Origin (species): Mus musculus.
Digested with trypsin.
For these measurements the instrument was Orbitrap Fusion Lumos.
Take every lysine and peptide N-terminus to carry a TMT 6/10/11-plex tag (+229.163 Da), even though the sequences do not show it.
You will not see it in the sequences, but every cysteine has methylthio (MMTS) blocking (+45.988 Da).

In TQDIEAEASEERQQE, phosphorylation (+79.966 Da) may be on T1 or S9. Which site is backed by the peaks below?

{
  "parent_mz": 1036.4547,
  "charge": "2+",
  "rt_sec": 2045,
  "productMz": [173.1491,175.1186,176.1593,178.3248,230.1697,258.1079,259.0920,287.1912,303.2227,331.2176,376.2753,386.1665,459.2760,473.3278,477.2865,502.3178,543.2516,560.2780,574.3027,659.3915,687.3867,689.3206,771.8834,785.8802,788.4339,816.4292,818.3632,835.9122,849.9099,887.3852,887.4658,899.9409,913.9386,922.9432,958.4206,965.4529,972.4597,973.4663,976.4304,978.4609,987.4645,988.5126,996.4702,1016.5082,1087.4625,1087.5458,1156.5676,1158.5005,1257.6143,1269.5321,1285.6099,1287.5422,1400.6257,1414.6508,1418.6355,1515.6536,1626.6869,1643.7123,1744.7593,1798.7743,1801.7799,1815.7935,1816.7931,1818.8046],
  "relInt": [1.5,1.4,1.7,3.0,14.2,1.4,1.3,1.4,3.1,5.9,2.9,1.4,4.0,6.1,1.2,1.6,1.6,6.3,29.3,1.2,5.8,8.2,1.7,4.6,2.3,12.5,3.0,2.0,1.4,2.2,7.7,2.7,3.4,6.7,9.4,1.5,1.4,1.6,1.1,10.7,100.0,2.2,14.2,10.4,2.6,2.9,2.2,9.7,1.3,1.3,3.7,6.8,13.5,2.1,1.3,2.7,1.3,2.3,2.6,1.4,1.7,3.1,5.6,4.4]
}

Position of the modification: S9. Written out: TQDIEAEAS[+79.9663]EERQQE. What is seen for b3 at 574.3027, b5 at 816.4292 and b7 at 1016.5082 fits S9 and does not fit T1.

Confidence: 99%
Assignments: 230.1697 whole tag; 258.1079 y2-H2O; 259.0920 y2-NH3; 303.2227 a1; 331.2176 b1; 386.1665 y3-H2O; 459.2760 b2; 543.2516 y4-NH3; 560.2780 y4; 574.3027 b3; 659.3915 a4; 687.3867 b4; 689.3206 y5; 785.8802 b12-H3PO4++; 788.4339 a5; 816.4292 b5; 818.3632 y6; 849.9099 b13-H3PO4++; 887.3852 y7-H3PO4; 887.4658 b6; 913.9386 b14-H3PO4++; 958.4206 y8-H3PO4; 987.4645 parent-H3PO4++; 988.5126 a7; 1016.5082 b7; 1087.4625 y9-H3PO4; 1087.5458 b8; 1156.5676 b9-H3PO4; 1158.5005 y10-H3PO4; 1285.6099 b10-H3PO4; 1287.5422 y11-H3PO4; 1400.6257 y12-H3PO4; 1414.6508 b11-H3PO4; 1515.6536 y13-H3PO4; 1643.7123 y14-H3PO4